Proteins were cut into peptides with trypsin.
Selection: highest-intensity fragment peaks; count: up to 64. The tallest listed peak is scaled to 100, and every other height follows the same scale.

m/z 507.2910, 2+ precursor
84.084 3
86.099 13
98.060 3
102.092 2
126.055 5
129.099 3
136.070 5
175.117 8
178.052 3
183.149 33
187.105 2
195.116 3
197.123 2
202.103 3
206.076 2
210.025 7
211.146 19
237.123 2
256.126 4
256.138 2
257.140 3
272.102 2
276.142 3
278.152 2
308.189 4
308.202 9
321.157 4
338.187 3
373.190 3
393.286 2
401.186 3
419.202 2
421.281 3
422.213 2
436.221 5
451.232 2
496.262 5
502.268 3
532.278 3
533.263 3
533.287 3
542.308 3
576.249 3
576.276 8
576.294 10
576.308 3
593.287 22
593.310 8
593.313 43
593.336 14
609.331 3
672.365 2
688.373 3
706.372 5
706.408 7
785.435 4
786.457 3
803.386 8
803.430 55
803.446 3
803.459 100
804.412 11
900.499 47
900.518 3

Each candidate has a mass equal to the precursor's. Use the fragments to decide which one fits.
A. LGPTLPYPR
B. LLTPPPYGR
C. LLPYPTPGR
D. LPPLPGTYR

Best fit: D
In terms of matched b and y ions, the counts are 3 for A, 2 for B, 2 for C and 10 for D.

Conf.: high
Assignments:
* 86.099 = imm(L/I)
* 175.117 = y1
* 183.149 = a2
* 211.146 = b2
* 308.202 = b3
* 321.157 = y2-NH3
* 338.187 = y2
* 393.286 = a4
* 419.202 = internal PGTY
* 421.281 = b4
* 422.213 = y3-NH3
* 496.262 = y4
* 576.276 = y5-NH3
* 593.310 = y5
* 688.373 = y6-H2O
* 706.372 = y6
* 785.435 = y7-H2O
* 803.446 = y7
* 900.499 = y8